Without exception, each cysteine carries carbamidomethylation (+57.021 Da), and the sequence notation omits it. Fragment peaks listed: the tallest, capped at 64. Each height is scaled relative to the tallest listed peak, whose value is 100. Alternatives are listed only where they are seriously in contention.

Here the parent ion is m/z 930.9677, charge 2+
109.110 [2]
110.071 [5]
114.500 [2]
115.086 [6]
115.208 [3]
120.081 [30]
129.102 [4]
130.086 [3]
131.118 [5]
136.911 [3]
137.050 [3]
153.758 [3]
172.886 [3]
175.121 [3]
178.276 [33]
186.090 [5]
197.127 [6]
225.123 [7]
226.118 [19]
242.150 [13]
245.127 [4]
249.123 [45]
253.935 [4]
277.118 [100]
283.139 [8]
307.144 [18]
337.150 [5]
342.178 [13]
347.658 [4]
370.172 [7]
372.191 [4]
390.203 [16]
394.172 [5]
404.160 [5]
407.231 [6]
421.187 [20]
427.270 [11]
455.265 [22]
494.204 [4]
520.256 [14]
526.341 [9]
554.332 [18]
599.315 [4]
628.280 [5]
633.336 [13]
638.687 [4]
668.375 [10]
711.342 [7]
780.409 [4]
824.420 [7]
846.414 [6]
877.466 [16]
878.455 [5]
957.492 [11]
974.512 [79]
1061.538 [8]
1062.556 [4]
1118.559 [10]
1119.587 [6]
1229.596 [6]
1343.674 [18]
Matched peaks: 120.081 immonium F, 129.102 y_1-H2O, 130.086 y_1-NH3, 226.118 internal-QP, 242.150 internal-IQ, 245.127 internal-PF, 249.123 a_2, 277.118 b_2, 283.139 internal-PQG, 307.144 y_2, 342.178 internal-PPF, 370.172 internal-PQGS, 372.191 b_3-H2O, 390.203 b_3, 404.160 y_3-NH3, 421.187 y_3, 455.265 internal-PPFL, 520.256 y_4, 554.332 internal-PPFLV, 633.336 y_5, 668.375 internal-PPFLVN, 780.409 y_6, 877.466 y_7, 957.492 y_8-NH3, 974.512 y_8, 1061.538 y_9, 1118.559 y_10, 1229.596 y_11-NH3, 1343.674 y_12
Likeliest peptide: FEIQPQGSPPFLVNCK, 99%
Modifications: only the fixed ones; Molecular formula: C85H129N21O24S; Explained intensity: 74%; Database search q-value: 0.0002; Protein match: Angiopoietin-related protein 4 (ANGPTL4, Q9BY76); Species: Homo sapiens; Order taken from the database: F1-E2, P5-Q6, C15-K16

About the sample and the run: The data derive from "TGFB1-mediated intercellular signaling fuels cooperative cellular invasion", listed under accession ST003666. The material is from Homo sapiens. Conditions of this sample: material: conditioned medium; strain: follower subpopulation. The proteins were cleaved with trypsin. Fragmentation by HCD; spectra measured on Thermo Orbitrap Fusion Lumos Tribrid.